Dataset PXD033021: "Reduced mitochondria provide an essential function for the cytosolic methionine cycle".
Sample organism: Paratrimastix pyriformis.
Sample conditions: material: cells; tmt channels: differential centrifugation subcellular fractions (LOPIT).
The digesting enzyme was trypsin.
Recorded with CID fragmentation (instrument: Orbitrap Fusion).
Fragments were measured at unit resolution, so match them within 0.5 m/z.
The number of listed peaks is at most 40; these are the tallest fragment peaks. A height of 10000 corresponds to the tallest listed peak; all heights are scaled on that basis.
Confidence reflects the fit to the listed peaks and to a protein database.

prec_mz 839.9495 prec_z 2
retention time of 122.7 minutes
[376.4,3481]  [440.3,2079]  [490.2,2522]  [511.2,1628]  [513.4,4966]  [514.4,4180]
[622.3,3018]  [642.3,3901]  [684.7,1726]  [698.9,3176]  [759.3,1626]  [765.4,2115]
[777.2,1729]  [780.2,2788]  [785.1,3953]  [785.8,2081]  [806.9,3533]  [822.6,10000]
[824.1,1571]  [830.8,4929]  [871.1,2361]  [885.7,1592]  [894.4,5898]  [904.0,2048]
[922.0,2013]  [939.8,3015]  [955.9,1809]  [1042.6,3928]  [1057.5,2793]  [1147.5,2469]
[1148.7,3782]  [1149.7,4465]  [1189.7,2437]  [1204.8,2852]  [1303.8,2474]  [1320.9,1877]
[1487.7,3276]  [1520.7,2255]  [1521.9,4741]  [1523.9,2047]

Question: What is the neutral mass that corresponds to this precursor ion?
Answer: Taking the proton mass 1.00728 off the m/z and then multiplying by 2 gives 1677.884 Da.

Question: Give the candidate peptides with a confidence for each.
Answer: (+229.16)-EMFQEYFVK(+229.16)
How sure: 99%
Other possibilities: none

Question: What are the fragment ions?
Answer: 376.4 (y1); 622.3 (y3); 1042.6 (y6); 1189.7 (y7); 1320.9 (y8); 490.2 (b2); 765.4 (b4); 894.4 (b5); 1057.5 (b6); 1204.8 (b7); 1303.8 (b8 or y8-NH3); 830.8 (prec-H2O++)